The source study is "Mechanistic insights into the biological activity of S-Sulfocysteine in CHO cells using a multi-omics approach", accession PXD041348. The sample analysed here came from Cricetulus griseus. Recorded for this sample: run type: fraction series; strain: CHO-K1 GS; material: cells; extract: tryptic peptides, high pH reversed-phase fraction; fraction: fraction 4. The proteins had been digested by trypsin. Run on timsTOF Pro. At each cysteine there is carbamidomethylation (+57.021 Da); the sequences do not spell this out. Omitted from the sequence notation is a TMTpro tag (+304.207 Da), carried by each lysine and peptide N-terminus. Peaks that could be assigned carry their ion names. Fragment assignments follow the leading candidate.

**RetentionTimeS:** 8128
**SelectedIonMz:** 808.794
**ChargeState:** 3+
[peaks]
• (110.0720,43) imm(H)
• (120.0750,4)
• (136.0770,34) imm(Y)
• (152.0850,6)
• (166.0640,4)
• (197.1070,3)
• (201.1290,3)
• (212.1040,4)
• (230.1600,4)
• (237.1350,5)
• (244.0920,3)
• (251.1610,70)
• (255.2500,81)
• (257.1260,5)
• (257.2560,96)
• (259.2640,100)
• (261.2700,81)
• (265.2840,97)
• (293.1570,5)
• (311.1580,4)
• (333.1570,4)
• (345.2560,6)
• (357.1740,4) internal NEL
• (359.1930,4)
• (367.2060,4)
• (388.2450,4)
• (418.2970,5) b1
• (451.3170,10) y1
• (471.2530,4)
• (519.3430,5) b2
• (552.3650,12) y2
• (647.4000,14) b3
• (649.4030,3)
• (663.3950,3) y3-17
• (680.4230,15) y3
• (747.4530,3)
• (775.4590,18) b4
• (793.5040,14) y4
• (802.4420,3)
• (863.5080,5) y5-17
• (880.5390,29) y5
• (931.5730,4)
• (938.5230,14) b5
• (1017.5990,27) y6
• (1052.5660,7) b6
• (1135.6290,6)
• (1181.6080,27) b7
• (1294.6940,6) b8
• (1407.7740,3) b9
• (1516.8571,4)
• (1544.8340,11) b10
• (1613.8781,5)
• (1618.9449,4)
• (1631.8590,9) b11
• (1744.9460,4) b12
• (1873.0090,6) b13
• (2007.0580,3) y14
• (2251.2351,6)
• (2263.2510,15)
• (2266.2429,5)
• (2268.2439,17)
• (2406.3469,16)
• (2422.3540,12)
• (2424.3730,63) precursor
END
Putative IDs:
- LTQQYNELLHSLQTK (99%)
Elemental formula: C96[13C]14H180N24[15N]4O32
Calculated monoisotopic mass: 2423.3670 Da
Matched intensity: 36%
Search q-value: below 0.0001
Source protein: Clusterin (Clu, G3HNJ3)
Taxon: Cricetulus griseus